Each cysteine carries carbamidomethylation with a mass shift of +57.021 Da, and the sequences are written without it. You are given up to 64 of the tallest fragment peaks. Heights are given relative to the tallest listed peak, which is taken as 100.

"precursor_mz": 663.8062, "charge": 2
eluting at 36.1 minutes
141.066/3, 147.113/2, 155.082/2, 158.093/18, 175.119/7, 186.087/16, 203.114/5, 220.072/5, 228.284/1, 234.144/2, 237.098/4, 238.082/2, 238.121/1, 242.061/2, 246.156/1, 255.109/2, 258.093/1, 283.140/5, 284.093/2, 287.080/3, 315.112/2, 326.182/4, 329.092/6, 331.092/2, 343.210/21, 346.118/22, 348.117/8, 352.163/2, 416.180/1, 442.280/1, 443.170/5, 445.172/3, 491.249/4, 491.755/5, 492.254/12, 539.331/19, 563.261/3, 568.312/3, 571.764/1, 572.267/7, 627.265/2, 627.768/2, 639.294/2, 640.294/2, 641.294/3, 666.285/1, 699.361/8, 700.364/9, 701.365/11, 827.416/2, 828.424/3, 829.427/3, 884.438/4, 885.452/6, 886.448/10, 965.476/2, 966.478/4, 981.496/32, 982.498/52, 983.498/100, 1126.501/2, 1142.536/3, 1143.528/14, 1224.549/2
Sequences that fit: {"NACPGQCPVPAR": 0.99}
Modified residues: only the fixed ones
Error: +0.7 ppm
Share of listed intensity explained: 36%
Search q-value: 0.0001
Precursor neutral mass: 1325.598 Da
Peak labels:
- 158.093: a2
- 175.119: y1
- 186.087: b2
- 246.156: y2
- 283.140: internal PGQ
- 315.112: internal CPG
- 326.182: y3-NH3
- 329.092: b3-NH3
- 343.210: y3
- 346.118: b3
- 442.280: y4
- 443.170: b4
- 491.249: y9^2+
- 539.331: y5
- 639.294: internal PGQCPV
- 699.361: y6
- 827.416: y7
- 884.438: y8
- 981.496: y9

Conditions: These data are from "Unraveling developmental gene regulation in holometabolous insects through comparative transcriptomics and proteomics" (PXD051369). organism=Bombyx mori. The sample: material: whole animal; time: egg, freshly laid (white); stage: egg. Digestion enzyme: trypsin. Mass spectrometer: Orbitrap Exploris 480. Fragmentation method: HCD.